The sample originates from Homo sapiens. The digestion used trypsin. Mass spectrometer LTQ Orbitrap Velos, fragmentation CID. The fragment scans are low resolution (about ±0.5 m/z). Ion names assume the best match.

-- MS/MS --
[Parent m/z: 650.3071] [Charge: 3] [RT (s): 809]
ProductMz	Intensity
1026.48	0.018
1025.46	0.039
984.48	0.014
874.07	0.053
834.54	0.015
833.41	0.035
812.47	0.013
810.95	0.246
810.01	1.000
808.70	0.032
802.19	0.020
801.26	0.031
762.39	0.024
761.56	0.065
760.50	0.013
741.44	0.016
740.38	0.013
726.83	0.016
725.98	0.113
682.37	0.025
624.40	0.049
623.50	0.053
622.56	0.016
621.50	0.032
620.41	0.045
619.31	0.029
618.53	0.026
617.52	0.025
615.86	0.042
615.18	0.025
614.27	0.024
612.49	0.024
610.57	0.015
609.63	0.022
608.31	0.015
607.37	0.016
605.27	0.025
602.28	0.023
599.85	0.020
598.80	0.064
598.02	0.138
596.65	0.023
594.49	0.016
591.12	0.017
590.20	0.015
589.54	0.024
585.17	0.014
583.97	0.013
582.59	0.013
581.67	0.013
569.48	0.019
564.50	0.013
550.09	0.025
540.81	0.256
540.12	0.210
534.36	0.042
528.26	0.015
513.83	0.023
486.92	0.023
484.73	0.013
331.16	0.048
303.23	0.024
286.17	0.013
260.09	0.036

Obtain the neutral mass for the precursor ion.
The value is 1947.899 Da, the product of (m/z − 1.00728) and 3.

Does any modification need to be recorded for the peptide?
Yes, the following: a heavy SILAC label on K10 and a heavy SILAC label on K21.

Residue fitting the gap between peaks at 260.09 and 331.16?
The difference is 71.07, which corresponds to alanine (A), residue mass 71.04.

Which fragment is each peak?
* 1025.46 = y11
* 725.98 = y15++
* 761.56 = y16++ +A
* 810.01 = y17++ +P
* 874.07 = y19++ +GA
* 260.09 = b3 +SDG
* 331.16 = b4 +A
* 540.12 = b12++
* 1026.48 = y11 iso1

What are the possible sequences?
1. SDGAPASDSK[Label:13C(6)15N(2)]PGSSEAAPSSK[Label:13C(6)15N(2)]	99%

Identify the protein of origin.
Brain acid soluble protein 1 (BASP1, P80723), residues 164 to 184.

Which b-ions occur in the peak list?
b3, b4 and b12.

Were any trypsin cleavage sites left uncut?
It has none.

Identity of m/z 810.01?
Peak at m/z 810.01, assigned y17++: the last 17 residues (PASDSKPGSSEAAPSSK), charge 2+.